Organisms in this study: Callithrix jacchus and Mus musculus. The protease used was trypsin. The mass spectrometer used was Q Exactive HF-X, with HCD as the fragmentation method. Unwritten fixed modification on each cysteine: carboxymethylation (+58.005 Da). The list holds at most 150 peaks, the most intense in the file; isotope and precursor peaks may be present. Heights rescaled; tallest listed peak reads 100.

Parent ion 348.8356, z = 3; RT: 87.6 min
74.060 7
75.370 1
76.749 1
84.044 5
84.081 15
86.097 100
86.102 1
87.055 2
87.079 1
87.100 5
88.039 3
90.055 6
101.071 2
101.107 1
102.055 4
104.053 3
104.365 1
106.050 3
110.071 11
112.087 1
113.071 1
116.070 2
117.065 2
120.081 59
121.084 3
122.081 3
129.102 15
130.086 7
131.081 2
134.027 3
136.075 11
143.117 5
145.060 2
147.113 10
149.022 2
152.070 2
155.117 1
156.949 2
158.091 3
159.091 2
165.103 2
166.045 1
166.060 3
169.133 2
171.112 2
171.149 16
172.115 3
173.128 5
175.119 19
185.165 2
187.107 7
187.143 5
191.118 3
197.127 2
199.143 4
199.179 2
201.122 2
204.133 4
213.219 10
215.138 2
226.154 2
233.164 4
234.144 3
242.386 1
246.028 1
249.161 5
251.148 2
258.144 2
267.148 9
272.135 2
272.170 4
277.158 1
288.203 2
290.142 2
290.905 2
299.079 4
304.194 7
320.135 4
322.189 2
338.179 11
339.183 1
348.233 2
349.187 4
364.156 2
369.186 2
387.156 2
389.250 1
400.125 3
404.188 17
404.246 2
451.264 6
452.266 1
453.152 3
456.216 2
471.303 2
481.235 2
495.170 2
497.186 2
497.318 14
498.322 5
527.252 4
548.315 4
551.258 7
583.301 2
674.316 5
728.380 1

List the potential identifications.
CHTPPLYR (0.98)

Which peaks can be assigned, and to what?
m/z 86.097: immonium L/I
m/z 175.119: y1
m/z 110.071: immonium H
m/z 136.075: immonium Y
m/z 338.179: y2
m/z 74.060: immonium T
m/z 451.264: y3
m/z 548.315: y4
m/z 299.079: b2
m/z 134.027: a1
m/z 158.091: y1-NH3
m/z 400.125: b3
m/z 452.266: y3 M+1
m/z 339.183: y2 M+1
m/z 112.087: immonium R-NH3

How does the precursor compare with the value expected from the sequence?
With a calculated m/z of 348.8359, the error comes to -0.8 ppm.

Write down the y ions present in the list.
y1, y2, y3 and y4.

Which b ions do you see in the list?
b2 and b3.